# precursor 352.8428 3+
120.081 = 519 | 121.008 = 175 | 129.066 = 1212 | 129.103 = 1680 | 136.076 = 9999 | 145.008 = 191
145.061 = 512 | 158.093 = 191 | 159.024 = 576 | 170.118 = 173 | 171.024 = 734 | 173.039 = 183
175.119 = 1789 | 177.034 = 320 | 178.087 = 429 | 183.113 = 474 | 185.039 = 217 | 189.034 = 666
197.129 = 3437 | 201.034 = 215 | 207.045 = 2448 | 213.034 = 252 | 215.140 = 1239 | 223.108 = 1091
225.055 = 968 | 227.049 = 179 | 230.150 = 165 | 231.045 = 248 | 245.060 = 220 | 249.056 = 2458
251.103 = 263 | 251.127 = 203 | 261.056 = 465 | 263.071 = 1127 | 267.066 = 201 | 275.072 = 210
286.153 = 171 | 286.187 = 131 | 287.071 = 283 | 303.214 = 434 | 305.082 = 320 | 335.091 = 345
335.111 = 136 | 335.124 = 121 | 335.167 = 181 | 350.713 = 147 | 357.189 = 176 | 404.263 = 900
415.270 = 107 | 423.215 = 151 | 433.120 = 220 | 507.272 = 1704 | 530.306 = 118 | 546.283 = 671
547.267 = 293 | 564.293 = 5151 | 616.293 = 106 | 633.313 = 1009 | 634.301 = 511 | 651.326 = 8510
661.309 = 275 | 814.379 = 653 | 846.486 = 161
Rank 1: EIYSGCTKR
Confidence in the match: 99%
Modifications: none
Chemical formula: C44H73N13O15S
Calculated mass: 1055.5070 Da
Bond coverage: 6 of 8
Organism: Homo sapiens
Precursor neutral mass: 1055.507 Da
Order not fixed by the main ion series: E1-Y3
Annotation: Imm-Y at 136.076 | internal SG at 145.061 | y1-NH3 at 158.093 | y1 at 175.119 | a2 at 215.140 | internal YS-CO at 223.108 | internal TK at 230.150 | internal YS at 251.103 | y2-NH3 at 286.187 | y2 at 303.214 | y3 at 404.263 | y4 at 507.272 | y5-H2O at 546.283 | y5-NH3 at 547.267 | y5 at 564.293 | y6-H2O at 633.313 | y6-NH3 at 634.301 | y6 at 651.326

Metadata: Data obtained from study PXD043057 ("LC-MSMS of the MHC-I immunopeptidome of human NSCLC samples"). Sample from Homo sapiens. Recorded for this sample: material: lung tumor tissue; clinical group: non-small cell lung carcinoma; extract: MHC class I immunoprecipitation (W6/32), eluted peptides. The analysis was done without digesting the sample with a protease. For these measurements the instrument was orbitrap.